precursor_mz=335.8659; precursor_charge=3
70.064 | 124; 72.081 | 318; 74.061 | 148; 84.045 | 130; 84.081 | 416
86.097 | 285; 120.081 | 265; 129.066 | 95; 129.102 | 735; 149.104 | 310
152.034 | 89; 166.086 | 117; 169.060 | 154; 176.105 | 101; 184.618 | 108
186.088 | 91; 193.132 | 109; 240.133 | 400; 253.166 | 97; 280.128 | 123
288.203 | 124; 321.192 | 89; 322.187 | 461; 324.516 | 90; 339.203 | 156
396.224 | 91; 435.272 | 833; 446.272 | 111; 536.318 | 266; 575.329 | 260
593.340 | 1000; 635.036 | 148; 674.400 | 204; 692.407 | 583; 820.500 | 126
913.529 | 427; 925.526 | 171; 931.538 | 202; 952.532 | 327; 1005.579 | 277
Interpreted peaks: y1 +F (166.09), y2 +R (322.19), y3 +L (435.27), y4 +T (536.32), y5 +G (593.34), y6 +V (692.41), y7 +K (820.50), b2 +GQ (186.09), y5-H2O (575.33), y6-H2O (674.40), y8-NH3 (931.54), b2-NH3 (169.06), b4-NH3 (396.22), prec (1005.58), imm(V) (72.08), imm(T) (74.06), imm(Q-NH3) (84.05), imm(K-NH3) (84.08), imm(L/I) (86.10), imm(F) (120.08)
Leading candidate: GQKVGTLRF
Certainty: 99%
Monoisotopic mass: 1004.5767 Da | Precursor error: -0.8 ppm | Precursor neutral mass: 1004.576 Da | Stretches of unproven order: G1-Q2

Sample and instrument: Organism(s): Homo sapiens. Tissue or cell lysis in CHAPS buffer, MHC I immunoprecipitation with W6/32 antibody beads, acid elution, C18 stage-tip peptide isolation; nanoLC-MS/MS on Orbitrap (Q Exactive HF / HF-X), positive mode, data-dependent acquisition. Experimental condition: extract: MHC class I immunoprecipitated peptides. Digestion enzyme: none used.